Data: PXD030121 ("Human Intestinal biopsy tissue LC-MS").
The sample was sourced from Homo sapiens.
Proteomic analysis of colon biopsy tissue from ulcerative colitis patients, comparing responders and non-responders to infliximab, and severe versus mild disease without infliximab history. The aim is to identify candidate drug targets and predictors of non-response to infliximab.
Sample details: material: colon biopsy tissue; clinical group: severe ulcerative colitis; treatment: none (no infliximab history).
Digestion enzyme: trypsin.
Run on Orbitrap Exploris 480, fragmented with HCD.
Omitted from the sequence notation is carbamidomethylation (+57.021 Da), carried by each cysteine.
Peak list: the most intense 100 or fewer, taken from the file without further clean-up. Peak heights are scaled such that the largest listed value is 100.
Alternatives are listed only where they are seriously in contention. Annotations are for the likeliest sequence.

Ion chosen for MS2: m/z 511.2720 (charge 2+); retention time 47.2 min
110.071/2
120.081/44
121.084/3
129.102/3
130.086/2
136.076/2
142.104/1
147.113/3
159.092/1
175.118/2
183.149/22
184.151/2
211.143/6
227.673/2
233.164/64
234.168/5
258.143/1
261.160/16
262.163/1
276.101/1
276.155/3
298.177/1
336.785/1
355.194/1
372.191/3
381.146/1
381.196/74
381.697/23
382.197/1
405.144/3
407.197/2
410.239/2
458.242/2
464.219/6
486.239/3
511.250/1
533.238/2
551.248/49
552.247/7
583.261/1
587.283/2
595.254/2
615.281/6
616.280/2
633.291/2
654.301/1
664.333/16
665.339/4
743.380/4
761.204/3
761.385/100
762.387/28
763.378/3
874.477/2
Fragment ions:
147.113	y1+ +K
276.155	y2+ +E
407.197	y3+ +M
464.219	y4+ +G
551.248	y5+ +S
664.333	y6+ +I
761.385	y7+ +P
381.196	y7++
874.477	y8+ +L
261.160	b2+ +FL
129.102	y1-H2O+
130.086	y1-NH3+
258.143	y2-H2O+
533.238	y5-H2O+
743.380	y7-H2O+
372.191	y7-H2O++
233.164	a2+
183.149	int. LP-CO
211.143	int. LP
276.101	int. SGM
298.177	int. PIS
355.194	int. PISG
405.144	int. SGME
486.239	int. PISGM
615.281	int. PISGME
120.081	F immonium
121.084	F immonium isotope
184.151	int. LP-CO isotope
234.168	a2+ isotope
262.163	b2+ isotope
381.697	y7++ isotope
382.197	y7++ 2nd isotope
552.247	y5+ isotope
616.280	int. PISGME isotope
665.339	y6+ isotope
762.387	y7+ isotope
Best match: FLPISGMEK (very high)
Modified residues: none
Elemental formula: C47H76N10O13S
Calculated monoisotopic mass: 1020.5314 Da
Share of listed intensity explained: 94%
Backbone bonds with an ion: 8 of 8
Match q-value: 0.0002
Precursor neutral mass: 1020.529 Da
Order not fixed by the main ion series: none